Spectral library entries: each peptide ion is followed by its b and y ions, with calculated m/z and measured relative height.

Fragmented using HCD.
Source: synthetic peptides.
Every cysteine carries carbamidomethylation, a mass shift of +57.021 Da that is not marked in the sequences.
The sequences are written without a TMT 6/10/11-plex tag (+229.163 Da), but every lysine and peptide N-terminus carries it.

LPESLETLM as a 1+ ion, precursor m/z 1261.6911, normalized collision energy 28
343.254;74 <b1>
440.307;3 <b2>
493.233;1 <y4>
656.382;33 <b4>
769.466;62 <b5>
898.508;87 <b6>
919.444;60 <y8>
999.556;75 <b7>
1112.640;100 <b8>

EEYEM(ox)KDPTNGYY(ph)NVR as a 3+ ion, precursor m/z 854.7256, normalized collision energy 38
175.119;68 <y1>
274.187;12 <y2>
359.213;33 <b1>
388.230;7 <y3>
488.255;38 <b2>
582.248;2 <y9++>
631.260;4 <y4>
642.831;4 <b6++>
651.319;19 <b3>
700.344;52 <b7++>
780.361;36 <b4>
794.323;5 <y5>
799.395;5 <b9++>
818.390;7 <y11++>
851.345;33 <y6>
856.416;4 <b10++>
927.397;3 <b5>
965.388;12 <y7>
1163.488;100 <y9>
1278.515;3 <y10>

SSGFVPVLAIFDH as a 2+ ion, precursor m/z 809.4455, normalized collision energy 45
156.077;78 <y1>
271.104;30 <y2>
317.202;9 <b1>
404.234;7 <b2>
418.172;8 <y3>
461.256;33 <b3>
531.256;2 <y4>
602.293;2 <y5>
608.324;100 <b4>
707.393;96 <b5>
804.445;7 <b6>
903.514;18 <b7>
1016.598;3 <b8>
1087.635;2 <b9>